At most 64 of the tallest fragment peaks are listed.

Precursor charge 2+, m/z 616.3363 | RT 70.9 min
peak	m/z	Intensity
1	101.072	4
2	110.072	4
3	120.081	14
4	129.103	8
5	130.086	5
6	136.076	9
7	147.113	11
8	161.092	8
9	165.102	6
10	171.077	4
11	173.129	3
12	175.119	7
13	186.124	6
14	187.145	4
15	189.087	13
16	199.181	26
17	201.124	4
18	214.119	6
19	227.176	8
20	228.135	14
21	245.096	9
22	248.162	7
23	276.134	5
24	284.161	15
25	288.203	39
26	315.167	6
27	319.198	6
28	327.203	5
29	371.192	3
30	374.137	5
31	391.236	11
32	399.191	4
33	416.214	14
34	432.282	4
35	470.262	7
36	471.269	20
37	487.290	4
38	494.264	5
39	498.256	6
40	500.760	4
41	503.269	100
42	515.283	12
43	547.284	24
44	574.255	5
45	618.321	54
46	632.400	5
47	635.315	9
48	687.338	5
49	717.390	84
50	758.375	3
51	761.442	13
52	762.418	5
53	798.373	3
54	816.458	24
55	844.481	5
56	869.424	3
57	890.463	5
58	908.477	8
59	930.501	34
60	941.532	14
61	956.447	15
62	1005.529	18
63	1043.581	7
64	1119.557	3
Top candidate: TSLNVVAGSDLR (confidence 0.99)
Modifications: none | Elemental formula: C51H90N16O19 | Calculated monoisotopic mass: 1230.6568 Da | Termini: one end was not made by the enzyme | Order not fixed by the main ion series: T1-S2, G8-D10
Explained peaks: 717.390 = y7, 618.321 = y6, 288.203 = y2, 930.501 = y9, 816.458 = y8, 547.284 = y5, 284.161 = b3-H2O, 228.135 = int LN, 416.214 = b4, 189.087 = b2, 515.283 = b5, 161.092 = a2, 175.119 = y1, 1043.581 = y10, 498.256 = b5-NH3, 315.167 = int SLN, 186.124 = int NV-CO, 214.119 = int NV, 327.203 = int LNV, 201.124 = int SL, 171.077 = b2-H2O, 487.290 = a5, 399.191 = b4-NH3, 173.129 = int SL-CO

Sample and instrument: The digesting enzyme was trypsin. Fragmented by HCD.